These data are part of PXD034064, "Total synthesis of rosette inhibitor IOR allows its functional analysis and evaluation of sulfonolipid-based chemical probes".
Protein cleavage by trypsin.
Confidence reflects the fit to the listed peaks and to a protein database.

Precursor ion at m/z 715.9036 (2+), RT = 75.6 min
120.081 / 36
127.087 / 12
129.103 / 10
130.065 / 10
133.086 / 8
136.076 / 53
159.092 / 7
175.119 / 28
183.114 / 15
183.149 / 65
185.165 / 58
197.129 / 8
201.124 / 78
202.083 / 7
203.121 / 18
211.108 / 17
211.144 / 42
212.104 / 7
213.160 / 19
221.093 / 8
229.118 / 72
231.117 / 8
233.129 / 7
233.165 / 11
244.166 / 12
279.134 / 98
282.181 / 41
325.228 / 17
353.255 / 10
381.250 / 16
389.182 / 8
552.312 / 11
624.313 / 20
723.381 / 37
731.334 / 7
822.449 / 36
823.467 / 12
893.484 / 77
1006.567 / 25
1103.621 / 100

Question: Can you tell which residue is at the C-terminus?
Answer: R, that is, arginine.

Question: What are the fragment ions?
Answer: 175.119 y1; 624.313 y5; 723.381 y6; 822.449 y7; 893.484 y8; 1006.567 y9; 1103.621 y10; 552.312 y10^2; 229.118 b2; 211.108 b2-H2O; 201.124 a2; 183.149 int. PL-CO; 197.129 int. VP; 211.144 int. PL; 282.181 int. PLA; 381.250 int. VPLA; 120.081 imm(F)

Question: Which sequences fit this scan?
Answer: EVVPLAVVNTFSR 99%